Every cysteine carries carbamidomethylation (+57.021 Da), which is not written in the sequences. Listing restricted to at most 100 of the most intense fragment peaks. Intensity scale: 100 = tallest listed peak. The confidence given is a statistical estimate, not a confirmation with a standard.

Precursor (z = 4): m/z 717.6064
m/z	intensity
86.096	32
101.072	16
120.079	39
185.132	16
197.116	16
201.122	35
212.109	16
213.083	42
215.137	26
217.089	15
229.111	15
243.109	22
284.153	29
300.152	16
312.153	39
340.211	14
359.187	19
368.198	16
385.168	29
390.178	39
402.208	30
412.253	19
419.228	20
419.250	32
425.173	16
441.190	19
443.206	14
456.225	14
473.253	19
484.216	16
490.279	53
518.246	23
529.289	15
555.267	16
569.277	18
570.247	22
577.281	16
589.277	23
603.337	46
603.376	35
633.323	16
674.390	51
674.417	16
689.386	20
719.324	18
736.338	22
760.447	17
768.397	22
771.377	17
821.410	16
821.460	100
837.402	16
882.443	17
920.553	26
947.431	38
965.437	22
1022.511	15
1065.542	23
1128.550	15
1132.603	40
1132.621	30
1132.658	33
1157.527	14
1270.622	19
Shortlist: {"NQFQAFTQPATDGLSEPDVFAIAPFR": "90%"}
PTMs: none | Molecular formula: C131H191N33O40 | Theoretical neutral mass: 2866.3926 Da | Precursor error: +1.4 ppm | Matched intensity: 39% | Backbone bonds with an ion: 12 of 25 | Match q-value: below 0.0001 | Source protein: Uncharacterized protein FLJ45252 (Q6ZSR9) | Residues: 106-131 | Taxon: Homo sapiens | Precursor neutral mass: 2866.396 Da
Fragment ions: y4+ = 490.28 | y6+ = 674.39 | y7+ = 821.46 | y8+ = 920.55 | y10+ = 1132.62 | b2+ = 243.11 | b3+ = 390.18 | b4+ = 518.25 | b5+ = 589.28 | b6+ = 736.34 | b7+ = 837.40 | b8+ = 965.44 | y3-NH3+ = 402.21 | y4-NH3+ = 473.25 | b6-NH3+ = 719.32 | b8-H2O+ = 947.43 | imm L/I = 86.10 | imm Q = 101.07 | imm F = 120.08

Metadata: The sample is from Homo sapiens. Sample details: material: induced pluripotent stem cells; strain: 32R1-P32. Enzyme: trypsin. Instrument: TripleTOF 5600.